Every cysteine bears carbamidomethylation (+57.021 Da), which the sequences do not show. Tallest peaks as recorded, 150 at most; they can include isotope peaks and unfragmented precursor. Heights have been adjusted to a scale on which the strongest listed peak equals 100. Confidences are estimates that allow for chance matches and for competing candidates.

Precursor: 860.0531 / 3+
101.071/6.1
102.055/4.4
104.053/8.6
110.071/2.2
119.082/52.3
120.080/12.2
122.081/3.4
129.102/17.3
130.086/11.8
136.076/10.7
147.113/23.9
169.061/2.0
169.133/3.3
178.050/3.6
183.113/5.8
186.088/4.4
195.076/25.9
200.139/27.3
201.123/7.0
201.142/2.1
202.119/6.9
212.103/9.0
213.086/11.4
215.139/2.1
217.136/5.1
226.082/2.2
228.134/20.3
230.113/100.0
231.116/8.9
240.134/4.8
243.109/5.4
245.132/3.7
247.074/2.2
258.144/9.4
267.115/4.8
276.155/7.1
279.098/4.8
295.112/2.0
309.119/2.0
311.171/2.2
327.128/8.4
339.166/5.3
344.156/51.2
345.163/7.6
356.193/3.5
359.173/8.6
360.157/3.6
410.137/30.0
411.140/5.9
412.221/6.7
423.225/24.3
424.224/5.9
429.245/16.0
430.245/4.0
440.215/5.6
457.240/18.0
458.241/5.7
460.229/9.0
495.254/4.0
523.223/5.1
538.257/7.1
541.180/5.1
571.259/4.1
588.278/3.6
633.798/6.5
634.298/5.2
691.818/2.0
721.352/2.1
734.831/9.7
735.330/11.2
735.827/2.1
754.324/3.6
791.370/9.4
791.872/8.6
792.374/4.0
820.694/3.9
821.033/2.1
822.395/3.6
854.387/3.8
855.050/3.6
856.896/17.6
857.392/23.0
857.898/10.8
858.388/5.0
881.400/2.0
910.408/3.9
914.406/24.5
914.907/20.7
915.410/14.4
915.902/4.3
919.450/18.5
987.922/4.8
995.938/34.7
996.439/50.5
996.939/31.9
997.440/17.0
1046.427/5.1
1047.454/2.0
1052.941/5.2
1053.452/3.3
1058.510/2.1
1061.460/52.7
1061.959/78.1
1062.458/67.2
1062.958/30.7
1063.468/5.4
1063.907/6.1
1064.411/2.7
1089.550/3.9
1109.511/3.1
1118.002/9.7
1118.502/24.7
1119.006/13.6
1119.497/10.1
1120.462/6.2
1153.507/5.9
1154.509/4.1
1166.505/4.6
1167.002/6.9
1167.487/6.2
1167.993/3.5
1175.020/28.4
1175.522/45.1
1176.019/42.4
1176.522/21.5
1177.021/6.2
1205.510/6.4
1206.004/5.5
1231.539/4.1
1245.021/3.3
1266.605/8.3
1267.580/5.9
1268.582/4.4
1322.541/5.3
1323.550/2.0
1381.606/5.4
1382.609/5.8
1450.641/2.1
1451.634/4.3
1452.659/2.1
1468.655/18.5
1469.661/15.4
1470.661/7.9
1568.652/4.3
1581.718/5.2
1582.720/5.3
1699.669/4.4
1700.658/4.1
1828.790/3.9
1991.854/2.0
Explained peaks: y1 at 147.113, y2 at 276.155, y3 at 423.225, y4 at 538.257, y6 at 754.324, y9 at 1153.507, y10 at 1266.605, y10(2+) at 633.798, y12 at 1468.655, y12(2+) at 734.831, y13(2+) at 791.370, y14(2+) at 856.896, y15(2+) at 914.406, y16(2+) at 995.938, y17(2+) at 1061.460, y18(2+) at 1118.002, y19(2+) at 1175.020, b2 at 230.113, b3 at 344.156, b4 at 457.240, b5 at 588.278, y1-18 at 129.102, y1-17 at 130.086, y2-18 at 258.144, y12-18 at 1450.641, y12-17 at 1451.634, y17-17(2+) at 1052.941, y19-17(2+) at 1166.505, b2-18 at 212.103, b2-17 at 213.086, b3-17 at 327.128, b4-17 at 440.215, b5-17 at 571.259, a2 at 202.119, a4 at 429.245, internal IS-18 at 183.113, internal NI-28 at 200.139, internal IS at 201.123, internal IM-28 at 217.136, internal NI at 228.134, internal QN at 243.109, internal IM at 245.132, internal DM at 247.074, internal MY-28 at 267.115, internal YD at 279.098, internal MY at 295.112, internal QNI at 356.193, internal NIM at 359.173, internal DMI at 360.157, internal MYD at 410.137, internal IMYD at 523.223, internal MYDM at 541.180, Imm-Q at 101.071, Imm-E at 102.055, Imm-M at 104.053, Imm-F at 120.080, Imm-Y at 136.076, internal NI-28 iso1 at 201.142, b2 iso1 at 231.116, b3 iso1 at 345.163, internal MYD iso1 at 411.140, y3 iso1 at 424.224, a4 iso1 at 430.245, b4 iso1 at 458.241, y10(2+) iso1 at 634.298, y12(2+) iso1 at 735.330, y12(2+) iso2 at 735.827, y13(2+) iso1 at 791.872, y13(2+) iso2 at 792.374, y14(2+) iso1 at 857.392, y14(2+) iso2 at 857.898, y15(2+) iso1 at 914.907, y15(2+) iso2 at 915.410, y16(2+) iso1 at 996.439, y16(2+) iso2 at 996.939, y16(2+) iso3 at 997.440, y17-17(2+) iso1 at 1053.452, y17(2+) iso1 at 1061.959, y17(2+) iso2 at 1062.458, y17(2+) iso3 at 1062.958, y18(2+) iso1 at 1118.502, y18(2+) iso2 at 1119.006, y9 iso1 at 1154.509, y19-17(2+) iso1 at 1167.002, y19(2+) iso1 at 1175.522, y19(2+) iso2 at 1176.019, y19(2+) iso3 at 1176.522, y12 iso1 at 1469.661, y12 iso2 at 1470.661
Best hit: TQNIMYDMISDLNERSEDFEK, near certain
Modified residues: none | Formula: C108H168N28O41S2 | Theoretical neutral mass: 2577.1363 Da | Precursor error: +0.4 ppm | Share of listed intensity explained: 80% | Bonds covered: 15 of 20 | Protein: Small conductance calcium-activated potassium channel protein 2 (KCNN2, Q9H2S1) | Protein's organism: Homo sapiens | Measured neutral mass: 2577.137 Da

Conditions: Taxonomy: Homo sapiens. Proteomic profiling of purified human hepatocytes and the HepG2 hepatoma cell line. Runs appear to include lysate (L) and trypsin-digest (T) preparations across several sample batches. The sample: method: Q Exactive, LC-MS/MS. The enzyme used for digestion was trypsin. Fragmentation = HCD.